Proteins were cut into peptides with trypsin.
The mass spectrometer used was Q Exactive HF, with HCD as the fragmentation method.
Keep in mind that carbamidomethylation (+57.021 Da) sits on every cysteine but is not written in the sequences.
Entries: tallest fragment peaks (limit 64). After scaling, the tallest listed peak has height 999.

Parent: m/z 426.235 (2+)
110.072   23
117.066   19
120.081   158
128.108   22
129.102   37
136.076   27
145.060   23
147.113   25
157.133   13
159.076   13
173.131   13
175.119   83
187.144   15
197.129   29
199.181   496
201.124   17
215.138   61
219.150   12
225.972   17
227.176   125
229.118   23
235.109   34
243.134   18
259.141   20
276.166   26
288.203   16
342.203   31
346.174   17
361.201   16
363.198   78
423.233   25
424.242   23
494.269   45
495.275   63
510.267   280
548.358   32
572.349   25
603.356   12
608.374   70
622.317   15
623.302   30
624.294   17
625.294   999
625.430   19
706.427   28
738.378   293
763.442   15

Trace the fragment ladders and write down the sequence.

From precursor m/z 426.235 and charge 2+, the neutral mass comes to 850.455 Da.

y ladder from the C-terminus, baseline water + proton = 19.018:
y1 175.119: +156.101 = R
y2 276.166: +101.047 = T
y3 363.198: +87.032 = S
y4 510.267: +147.069 = F
y5 625.294: +115.027 = D
y6 738.378: +113.084 = L/I
Last y ion to MH+: 113.08 = L/I

b series from the N-terminal end, starting value H+ (1.007):
b2 227.176: +226.169 = possibly L/I + L/I
b3 342.203: +115.027 = D

Match = LLDFSTR, mass (calc.) = 850.455 Da. Telling L from I takes more than these masses.

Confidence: near certain
Peaks accounted for:
ion	m/z
imm(F)	120.081
y1	175.119
a2	199.181
int LD-CO	201.124
b2	227.176
int LD	229.118
int FS	235.109
y2-NH3	259.141
y2	276.166
b3	342.203
y3-NH3	346.174
y3	363.198
y4	510.267
y5	625.294
y6	738.378